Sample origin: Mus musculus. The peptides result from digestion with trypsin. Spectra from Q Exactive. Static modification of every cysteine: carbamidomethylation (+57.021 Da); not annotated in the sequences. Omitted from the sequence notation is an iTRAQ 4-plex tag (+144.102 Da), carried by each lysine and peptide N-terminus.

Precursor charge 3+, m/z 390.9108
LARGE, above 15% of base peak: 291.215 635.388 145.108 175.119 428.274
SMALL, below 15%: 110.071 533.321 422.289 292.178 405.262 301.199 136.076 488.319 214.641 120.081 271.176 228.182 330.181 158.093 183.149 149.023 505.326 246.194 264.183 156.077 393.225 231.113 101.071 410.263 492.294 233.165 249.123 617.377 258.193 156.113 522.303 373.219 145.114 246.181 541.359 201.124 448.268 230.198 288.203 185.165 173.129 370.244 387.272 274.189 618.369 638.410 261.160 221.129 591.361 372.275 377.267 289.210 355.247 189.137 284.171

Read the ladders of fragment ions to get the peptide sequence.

Neutral mass 1169.711 Da (precursor m/z 390.9108, 3+).

Beginning at water plus a proton (19.018), read the y ions from the C-terminus:
y1 291.215: +272.197 = K(+144.10)
y2 428.274: +137.059 = H
y3 541.359: +113.085 = L/I
y4 638.410: +97.051 = P
Step from the last y ion to MH+: 532.31 = a stretch that the mass alone does not identify

b-ion ladder, read starting at the N-terminus, from a single proton (1.007):
b1 292.178: +291.171 = F with the terminal +144.10
b2 405.262: +113.084 = L/I
b3 533.321: +128.059 = Q

The matching peptide is FLQPIHK; 1169.716 Da is its calculated mass. Telling L from I takes more than these masses.

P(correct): 99%
Peak annotations: 101.071 (Q immonium), 110.071 (H immonium), 120.081 (F immonium), 145.108 (cleaved tag), 214.641 (y_2++), 264.183 (a_1+), 274.189 (y_1-NH3+), 291.215 (y_1+), 292.178 (b_1+), 377.267 (a_2+), 405.262 (b_2+), 410.263 (y_2-H2O+), 428.274 (y_2+), 505.326 (a_3+), 533.321 (b_3+), 541.359 (y_3+), 638.410 (y_4+)